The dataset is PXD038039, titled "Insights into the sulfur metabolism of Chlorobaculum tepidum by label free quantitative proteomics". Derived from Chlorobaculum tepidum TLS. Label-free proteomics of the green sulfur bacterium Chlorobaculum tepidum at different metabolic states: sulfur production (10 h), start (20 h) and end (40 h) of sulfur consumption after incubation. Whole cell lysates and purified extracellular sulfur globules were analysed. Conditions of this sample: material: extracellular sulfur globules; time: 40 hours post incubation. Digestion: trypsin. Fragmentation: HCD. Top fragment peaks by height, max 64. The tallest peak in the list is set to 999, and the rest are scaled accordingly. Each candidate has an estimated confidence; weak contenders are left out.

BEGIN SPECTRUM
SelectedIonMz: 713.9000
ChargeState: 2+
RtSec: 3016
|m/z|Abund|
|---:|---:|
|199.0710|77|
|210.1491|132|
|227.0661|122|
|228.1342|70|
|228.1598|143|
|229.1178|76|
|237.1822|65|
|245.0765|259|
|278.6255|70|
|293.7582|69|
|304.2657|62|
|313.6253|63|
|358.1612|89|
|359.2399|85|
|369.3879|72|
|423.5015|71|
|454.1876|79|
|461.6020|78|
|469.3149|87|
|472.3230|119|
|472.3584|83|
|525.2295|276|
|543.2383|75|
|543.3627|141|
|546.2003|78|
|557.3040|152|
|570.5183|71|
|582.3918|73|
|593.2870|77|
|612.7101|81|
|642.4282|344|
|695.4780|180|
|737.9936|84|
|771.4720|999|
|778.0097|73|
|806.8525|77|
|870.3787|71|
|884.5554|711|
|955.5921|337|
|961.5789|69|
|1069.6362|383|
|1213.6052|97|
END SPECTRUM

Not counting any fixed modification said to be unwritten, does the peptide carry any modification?
None.

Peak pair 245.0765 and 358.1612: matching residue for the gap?
With a residue mass of 113.0841, leucine or isoleucine (L/I) matches the gap of 113.0847.

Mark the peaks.
359.2399 y(3) | 472.3230 y(4) | 543.3627 y(5) | 642.4282 y(6) | 771.4720 y(7) | 884.5554 y(8) | 955.5921 y(9) | 1069.6362 y(10) | 245.0765 b(2) | 358.1612 b(3) | 543.2383 b(5) | 227.0661 b(2)-H2O | 525.2295 b(5)-H2O | 228.1342 int LN | 229.1178 int DL

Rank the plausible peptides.
EDLNAIEVALALR
P(correct): 0.99

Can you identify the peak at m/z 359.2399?
m/z 359.2399 is due to y(3), that is, the last 3 residues (ALR), charge 1+.

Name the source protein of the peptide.
Partitioning protein, ParB family (CT1851, Q8KBD7), residues 130 to 142.